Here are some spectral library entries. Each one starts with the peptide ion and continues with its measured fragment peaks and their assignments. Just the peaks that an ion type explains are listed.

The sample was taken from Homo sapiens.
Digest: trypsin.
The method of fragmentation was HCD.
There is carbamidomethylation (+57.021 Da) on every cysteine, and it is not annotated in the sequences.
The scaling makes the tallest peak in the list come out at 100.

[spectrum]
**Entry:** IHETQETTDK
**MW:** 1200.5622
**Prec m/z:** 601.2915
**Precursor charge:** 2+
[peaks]
[84.081, 7] K-NH3 immonium
[86.097, 6] L/I immonium
[110.072, 47] H immonium
[129.103, 20] y1-H2O
[130.086, 6] y1-NH3
[147.113, 19] y1
[223.156, 18] a2
[251.150, 92] b2
[262.140, 12] y2
[267.109, 12] internal-HE
[363.190, 5] y3
[380.194, 24] b3
[464.237, 11] y4
[535.740, 8] y9-H2O(2+)
[544.746, 100] y9(2+)
[592.288, 6] p-H2O(2+)
[593.278, 5] y5
[822.384, 49] y7
[933.423, 25] y8-H2O
[951.430, 86] y8
Confidence: 99%